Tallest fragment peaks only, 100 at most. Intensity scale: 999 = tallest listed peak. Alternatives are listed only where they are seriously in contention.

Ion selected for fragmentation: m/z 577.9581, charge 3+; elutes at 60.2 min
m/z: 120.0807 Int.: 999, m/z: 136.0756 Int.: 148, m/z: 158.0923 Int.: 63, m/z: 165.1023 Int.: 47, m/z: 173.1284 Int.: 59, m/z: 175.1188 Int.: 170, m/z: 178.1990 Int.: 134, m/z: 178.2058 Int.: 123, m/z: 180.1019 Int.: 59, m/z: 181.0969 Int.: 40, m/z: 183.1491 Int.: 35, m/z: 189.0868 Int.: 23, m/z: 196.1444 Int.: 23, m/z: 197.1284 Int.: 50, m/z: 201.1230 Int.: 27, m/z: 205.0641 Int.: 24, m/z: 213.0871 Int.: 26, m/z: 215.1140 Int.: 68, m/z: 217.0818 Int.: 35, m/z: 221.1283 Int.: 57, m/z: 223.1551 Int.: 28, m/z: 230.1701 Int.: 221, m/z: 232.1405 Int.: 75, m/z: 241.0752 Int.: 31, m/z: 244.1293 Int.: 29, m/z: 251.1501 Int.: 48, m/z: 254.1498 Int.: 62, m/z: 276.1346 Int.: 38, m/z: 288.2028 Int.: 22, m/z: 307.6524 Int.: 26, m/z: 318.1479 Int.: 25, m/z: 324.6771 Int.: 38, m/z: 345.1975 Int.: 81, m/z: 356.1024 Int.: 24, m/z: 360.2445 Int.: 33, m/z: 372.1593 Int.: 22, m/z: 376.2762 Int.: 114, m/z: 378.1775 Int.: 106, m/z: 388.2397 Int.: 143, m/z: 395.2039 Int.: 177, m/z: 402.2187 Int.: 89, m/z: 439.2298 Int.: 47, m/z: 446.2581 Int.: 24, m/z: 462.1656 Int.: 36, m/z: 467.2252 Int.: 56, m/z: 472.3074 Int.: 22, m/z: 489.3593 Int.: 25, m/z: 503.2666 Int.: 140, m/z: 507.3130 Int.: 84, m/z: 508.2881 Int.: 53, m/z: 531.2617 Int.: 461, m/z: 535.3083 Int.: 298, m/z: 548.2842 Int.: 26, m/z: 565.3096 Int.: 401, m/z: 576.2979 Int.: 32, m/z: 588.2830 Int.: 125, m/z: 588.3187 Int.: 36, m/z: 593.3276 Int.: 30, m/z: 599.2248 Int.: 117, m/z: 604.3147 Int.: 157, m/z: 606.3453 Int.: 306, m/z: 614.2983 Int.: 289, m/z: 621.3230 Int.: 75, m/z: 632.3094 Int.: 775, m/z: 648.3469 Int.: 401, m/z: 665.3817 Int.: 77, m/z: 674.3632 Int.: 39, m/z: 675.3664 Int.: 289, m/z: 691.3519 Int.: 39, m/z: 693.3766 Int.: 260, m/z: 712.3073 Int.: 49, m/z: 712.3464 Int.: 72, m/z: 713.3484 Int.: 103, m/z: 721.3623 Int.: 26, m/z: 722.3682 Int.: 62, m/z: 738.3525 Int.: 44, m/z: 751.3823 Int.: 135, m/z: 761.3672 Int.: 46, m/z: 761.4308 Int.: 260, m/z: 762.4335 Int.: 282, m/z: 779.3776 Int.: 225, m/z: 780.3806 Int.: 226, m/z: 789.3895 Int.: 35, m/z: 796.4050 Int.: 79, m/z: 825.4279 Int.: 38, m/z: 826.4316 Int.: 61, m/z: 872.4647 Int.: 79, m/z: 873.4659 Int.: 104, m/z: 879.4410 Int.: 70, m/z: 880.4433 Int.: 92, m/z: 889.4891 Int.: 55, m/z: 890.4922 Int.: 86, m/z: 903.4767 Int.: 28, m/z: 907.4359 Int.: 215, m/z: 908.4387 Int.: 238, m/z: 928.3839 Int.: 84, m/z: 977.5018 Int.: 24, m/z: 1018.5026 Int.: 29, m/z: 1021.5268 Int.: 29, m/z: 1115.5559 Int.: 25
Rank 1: (+229.16)-DGETFQLM(+15.99)GLYGR
Estimated confidence: very high, 99%
PTMs: a TMT 6/10/11-plex tag on the N-terminus and oxidation on M8 | Chemical formula: C73[13C]4H119N18[15N]O24S | Monoisotopic mass: 1730.8501 Da | Explained intensity: 58% | Residues whose order the peaks leave open: none
Assigned peaks: y1 +R (175.12); y2 +G (232.14); y3 +Y (395.20); y4 +L (508.29); y5 +G (565.31); y6 +M(+15.99) (712.35); y7 +L (825.43); b1 +(+229.16)-D (345.20); b2 +G (402.22); b3 +E (531.26); b4 +T (632.31); b5 +F (779.38); b6 +Q (907.44); y1-NH3 (158.09); y2-NH3 (215.11); y3-NH3 (378.18); y5-NH3 (548.28); y6-CH4SO (648.35); y7-CH4SO (761.43); y8-CH4SO (889.49); b4-H2O (614.30); b5-H2O (761.37); a3 (503.27); a4 (604.31); a5 (751.38); a6 (879.44); internal-M(+15.99)G (205.06); internal-FQ (276.13); internal-LM(+15.99)G (318.15); Imm-F (120.08); Imm-Y (136.08); intact tag (230.17); b5 iso1 (780.38); b6 iso1 (908.44)

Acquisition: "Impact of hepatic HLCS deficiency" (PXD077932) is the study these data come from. The sample was prepared from Mus musculus. Conditions of this sample: run type: fraction series; material: liver; genotype: Hlcs floxed; time: 24 h fasted; tmt mix: eGFP-injected control and iCre-injected Hlcs liver knockout; fraction: 13. The proteins had been digested by trypsin. Instrument and fragmentation method: Orbitrap Fusion Lumos, HCD.